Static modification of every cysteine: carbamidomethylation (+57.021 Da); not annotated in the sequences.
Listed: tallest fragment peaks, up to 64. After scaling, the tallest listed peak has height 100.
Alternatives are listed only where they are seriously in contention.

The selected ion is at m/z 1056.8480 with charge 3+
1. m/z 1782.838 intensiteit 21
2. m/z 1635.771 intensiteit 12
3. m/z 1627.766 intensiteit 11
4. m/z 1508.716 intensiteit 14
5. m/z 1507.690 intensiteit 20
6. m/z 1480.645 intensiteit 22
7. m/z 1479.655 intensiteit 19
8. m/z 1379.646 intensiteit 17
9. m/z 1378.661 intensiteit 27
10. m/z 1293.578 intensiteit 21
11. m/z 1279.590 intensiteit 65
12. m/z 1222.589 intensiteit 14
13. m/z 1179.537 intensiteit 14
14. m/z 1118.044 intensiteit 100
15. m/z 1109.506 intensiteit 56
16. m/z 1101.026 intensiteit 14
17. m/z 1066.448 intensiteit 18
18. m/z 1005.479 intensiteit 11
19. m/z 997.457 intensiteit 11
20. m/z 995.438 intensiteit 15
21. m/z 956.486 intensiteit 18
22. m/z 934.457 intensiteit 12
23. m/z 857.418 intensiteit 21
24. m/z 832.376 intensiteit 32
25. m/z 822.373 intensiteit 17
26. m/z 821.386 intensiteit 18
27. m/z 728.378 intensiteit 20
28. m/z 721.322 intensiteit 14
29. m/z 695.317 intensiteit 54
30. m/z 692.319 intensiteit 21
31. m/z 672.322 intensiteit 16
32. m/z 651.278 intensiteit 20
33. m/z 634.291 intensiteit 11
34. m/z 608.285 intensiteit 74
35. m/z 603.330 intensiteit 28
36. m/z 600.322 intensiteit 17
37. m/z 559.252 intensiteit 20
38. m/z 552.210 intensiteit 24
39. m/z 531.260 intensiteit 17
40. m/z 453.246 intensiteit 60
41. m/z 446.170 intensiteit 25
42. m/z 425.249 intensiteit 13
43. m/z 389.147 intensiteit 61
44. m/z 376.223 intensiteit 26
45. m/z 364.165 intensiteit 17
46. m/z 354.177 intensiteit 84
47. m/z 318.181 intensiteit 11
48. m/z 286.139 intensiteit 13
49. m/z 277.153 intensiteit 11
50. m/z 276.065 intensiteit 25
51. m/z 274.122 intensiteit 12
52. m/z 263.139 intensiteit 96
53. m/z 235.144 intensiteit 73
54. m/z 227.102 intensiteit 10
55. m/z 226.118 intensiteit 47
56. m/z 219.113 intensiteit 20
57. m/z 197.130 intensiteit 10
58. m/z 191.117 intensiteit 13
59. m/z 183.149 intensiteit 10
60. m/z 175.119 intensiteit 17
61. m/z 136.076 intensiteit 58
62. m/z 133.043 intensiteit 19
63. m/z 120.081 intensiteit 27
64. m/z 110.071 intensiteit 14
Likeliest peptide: VYLCDIGIPQQVFQEVGINYHSPFGCK [very high]
PTMs: only the fixed ones
Share of listed intensity explained: 67%
Bond coverage: 16 of 26
From protein: Enhancer of mRNA-decapping protein 3 (Edc3, Q8K2D3)
Position in protein: 474-500
Species: Mus musculus
Observed mass: 3167.522 Da
Residues whose order the peaks leave open: V1-Y2, C4-D5, I6-G7, P9-Q10, Q11-V12, G17-N19, P23-F24, G25-K27
Assignments:
y19(2+)	1118.044
b2	263.139
internal PQQ	354.177
y5	608.285
a2	235.144
y11	1279.590
internal LCD	389.147
internal PQQV	453.246
imm. Y	136.076
y6	695.317
internal PQ	226.118
y7	832.376
y12	1378.661
imm. F	120.081
b3	376.223
internal CDIG	446.170
internal CD	276.065
internal YLCD	552.210
y15	1782.838
y13	1507.690
b5	651.278
imm. C(cam)	133.043
b7	821.386
y3	364.165
y8	995.438
imm. H	110.071
internal DIG	286.139
y14	1635.771
internal LC	274.122
internal YL	277.153
y17(2+)	1005.479

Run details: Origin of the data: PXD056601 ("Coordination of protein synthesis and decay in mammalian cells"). Species: Mus musculus. Peptides were generated by digestion with trypsin. Tandem mass spectra were obtained on Orbitrap Exploris 480 by means of HCD fragmentation.